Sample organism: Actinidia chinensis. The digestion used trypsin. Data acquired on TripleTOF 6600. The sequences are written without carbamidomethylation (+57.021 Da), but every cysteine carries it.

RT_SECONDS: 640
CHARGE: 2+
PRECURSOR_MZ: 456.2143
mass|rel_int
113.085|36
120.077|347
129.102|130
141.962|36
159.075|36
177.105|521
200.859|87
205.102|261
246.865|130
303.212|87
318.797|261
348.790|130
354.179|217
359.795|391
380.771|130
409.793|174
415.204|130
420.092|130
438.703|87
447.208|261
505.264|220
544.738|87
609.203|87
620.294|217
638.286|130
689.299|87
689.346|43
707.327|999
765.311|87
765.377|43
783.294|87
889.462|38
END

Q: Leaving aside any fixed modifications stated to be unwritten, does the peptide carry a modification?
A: No, there is none to report.

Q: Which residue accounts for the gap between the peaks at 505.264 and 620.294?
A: A gap of 115.030 fits aspartate (D), residue mass 115.027.

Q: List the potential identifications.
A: GFSDSDRK
Chance of being right: 0.99

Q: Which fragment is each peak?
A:
| m/z | ion |
|---|---|
| 707.327 | y6 |
| 120.077 | imm(F) |
| 447.208 | precursor-H2O++ |
| 505.264 | y4 |
| 620.294 | y5 |
| 129.102 | y1-H2O |
| 303.212 | y2 |
| 609.203 | b6 |
| 765.311 | b7 |

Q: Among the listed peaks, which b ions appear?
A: b6 and b7.

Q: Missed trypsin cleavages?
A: The sequence shows 1: after R7.